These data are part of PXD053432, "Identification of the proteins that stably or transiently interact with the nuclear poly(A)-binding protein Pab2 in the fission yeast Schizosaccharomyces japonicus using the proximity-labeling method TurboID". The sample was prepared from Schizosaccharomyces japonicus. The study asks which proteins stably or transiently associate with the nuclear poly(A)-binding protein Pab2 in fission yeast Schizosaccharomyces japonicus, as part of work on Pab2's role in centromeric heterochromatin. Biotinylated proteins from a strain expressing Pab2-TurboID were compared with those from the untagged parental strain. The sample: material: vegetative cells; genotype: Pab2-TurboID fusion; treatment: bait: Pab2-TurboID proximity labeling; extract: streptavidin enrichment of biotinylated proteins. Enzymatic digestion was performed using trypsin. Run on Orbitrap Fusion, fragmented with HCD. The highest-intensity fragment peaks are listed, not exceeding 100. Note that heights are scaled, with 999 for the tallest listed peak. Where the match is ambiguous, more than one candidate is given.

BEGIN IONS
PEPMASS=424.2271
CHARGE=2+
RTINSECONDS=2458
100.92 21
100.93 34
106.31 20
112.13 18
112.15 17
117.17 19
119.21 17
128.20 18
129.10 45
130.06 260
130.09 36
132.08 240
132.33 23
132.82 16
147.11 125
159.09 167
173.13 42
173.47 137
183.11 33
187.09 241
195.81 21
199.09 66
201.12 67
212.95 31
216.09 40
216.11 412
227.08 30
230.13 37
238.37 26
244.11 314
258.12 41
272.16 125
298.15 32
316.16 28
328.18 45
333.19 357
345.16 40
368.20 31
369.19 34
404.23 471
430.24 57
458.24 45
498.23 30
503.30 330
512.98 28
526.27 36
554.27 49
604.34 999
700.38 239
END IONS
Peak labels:
ion	m/z
y1	147.11
y6	604.34
b2	244.11
y1-H2O	129.10
y1-NH3	130.09
a2	216.11
imm(W)	159.09
Rank 1: WGVGFGPK, 50%
Measured neutral mass: 846.440 Da